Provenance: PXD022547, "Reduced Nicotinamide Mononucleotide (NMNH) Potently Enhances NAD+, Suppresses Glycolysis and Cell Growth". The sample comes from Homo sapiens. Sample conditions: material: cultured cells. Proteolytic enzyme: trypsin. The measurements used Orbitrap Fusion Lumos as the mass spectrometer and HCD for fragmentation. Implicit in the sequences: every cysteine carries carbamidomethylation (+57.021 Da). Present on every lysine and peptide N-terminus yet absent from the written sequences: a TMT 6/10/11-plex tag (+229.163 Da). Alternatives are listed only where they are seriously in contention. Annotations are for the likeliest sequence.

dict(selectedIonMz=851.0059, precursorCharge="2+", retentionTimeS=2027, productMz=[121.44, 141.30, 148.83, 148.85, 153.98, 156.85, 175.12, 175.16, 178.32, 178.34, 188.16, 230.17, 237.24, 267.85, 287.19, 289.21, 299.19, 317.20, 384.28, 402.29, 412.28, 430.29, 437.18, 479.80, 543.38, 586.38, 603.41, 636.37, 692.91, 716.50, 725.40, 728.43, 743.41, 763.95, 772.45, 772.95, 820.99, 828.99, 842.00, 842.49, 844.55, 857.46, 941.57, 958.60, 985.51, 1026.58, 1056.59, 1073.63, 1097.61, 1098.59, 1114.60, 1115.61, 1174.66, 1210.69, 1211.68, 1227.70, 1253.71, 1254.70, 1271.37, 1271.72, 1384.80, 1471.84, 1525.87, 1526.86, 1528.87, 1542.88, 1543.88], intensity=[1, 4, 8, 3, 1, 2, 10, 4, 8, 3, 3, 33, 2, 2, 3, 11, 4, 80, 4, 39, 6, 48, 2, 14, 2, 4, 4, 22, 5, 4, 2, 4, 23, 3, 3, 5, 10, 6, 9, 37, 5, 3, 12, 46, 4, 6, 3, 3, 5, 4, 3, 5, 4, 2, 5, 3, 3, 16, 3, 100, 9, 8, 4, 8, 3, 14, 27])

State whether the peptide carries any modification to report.
No, none to report.

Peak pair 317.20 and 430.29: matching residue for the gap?
Difference 113.09, in line with leucine or isoleucine (L/I) (residue mass 113.08).

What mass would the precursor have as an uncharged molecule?
Multiplying (m/z − 1.00728) by 2 gives a neutral mass of 1699.997 Da.

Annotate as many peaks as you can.
175.12 is y1 | 230.17 is whole tag | 289.21 is a1 | 317.20 is b1 | 402.29 is a2 | 412.28 is b2-H2O | 430.29 is b2 | 479.80 is y6++ | 586.38 is y3-NH3 | 603.41 is y3 | 636.37 is y9++ | 692.91 is y10++ | 716.50 is y4 | 725.40 is b5-H2O | 728.43 is b9++ | 743.41 is b5 | 763.95 is b10++ | 842.00 is p-H2O++ | 842.49 is p-NH3++ | 844.55 is y5 | 857.46 is b6 | 941.57 is y6-NH3 | 958.60 is y6 | 985.51 is b7 | 1056.59 is y7-NH3 | 1073.63 is y7 | 1098.59 is b8 | 1174.66 is y8 | 1253.71 is y9-H2O | 1254.70 is y9-NH3 | 1271.72 is y9 | 1384.80 is y10

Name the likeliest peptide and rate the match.
SIPTDNQIKAR
Assignment confidence: 99%

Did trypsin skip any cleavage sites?
The chain stayed uncut after K9, which makes 1.

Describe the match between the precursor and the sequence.
Error -0.8 ppm vs. calculated m/z 851.0066.

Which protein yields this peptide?
NAD(P)H dehydrogenase [quinone] 1 (NQO1, P15559), residues 263 to 273.